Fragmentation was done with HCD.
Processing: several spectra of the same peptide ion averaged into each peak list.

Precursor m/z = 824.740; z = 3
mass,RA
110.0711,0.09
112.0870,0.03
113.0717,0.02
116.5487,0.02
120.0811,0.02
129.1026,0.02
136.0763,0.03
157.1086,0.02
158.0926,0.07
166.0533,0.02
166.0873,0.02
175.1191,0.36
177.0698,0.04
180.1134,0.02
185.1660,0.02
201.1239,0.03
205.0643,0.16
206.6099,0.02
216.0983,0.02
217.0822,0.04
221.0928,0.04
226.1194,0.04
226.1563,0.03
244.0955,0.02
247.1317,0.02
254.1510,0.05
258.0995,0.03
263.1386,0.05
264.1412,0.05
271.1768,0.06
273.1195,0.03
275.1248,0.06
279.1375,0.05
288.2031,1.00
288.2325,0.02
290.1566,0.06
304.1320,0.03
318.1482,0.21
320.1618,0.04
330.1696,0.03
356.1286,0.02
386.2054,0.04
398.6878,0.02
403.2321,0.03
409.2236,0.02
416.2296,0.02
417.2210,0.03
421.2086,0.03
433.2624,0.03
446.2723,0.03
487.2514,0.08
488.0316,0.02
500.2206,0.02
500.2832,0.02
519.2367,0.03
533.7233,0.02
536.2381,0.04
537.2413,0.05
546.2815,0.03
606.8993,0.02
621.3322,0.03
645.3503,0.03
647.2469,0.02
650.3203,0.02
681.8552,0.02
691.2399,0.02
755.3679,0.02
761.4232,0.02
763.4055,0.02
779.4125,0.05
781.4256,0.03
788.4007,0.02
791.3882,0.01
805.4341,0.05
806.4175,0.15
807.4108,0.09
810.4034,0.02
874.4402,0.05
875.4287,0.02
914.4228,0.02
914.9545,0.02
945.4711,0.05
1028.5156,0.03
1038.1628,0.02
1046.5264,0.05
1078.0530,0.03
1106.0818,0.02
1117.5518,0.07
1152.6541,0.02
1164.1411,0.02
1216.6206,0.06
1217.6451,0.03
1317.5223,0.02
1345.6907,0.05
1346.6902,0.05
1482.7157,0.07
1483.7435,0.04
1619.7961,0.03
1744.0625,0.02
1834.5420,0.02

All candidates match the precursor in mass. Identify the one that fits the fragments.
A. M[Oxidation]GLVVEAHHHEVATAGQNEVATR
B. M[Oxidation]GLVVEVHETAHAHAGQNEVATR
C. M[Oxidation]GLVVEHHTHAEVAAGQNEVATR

A: M[Oxidation]GLVVEAHHHEVATAGQNEVATR.

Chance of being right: 99%
Peak labels: 175.12 y_1+, 318.15 b_3+, 205.06 b_2+, 110.07 H immonium, 158.09 y_1-NH3+, 1117.55 y_11+, 1482.72 y_14+, 290.16 a_3+, 1216.62 y_12+, 1046.53 y_10+, 945.47 y_9+, 874.44 y_8+, 1346.69 y_13+ 13C, 1345.69 y_13+, 254.15 b_3-CH4SO+, 1483.74 y_14+ 13C, 177.07 a_2+, 417.22 b_4+, 1028.52 y_19++, 112.09 R-NH3 immonium, 1078.05 y_20++, 446.27 y_4+, 330.17 y_3-NH3+, 645.35 b_6+, 1619.80 y_15+, 409.22 y_7++, 157.11 y_1-H2O+, 755.37 b_14-H2O++, 875.43 y_8+ 13C, 810.40 y_15++, 914.42 y_17++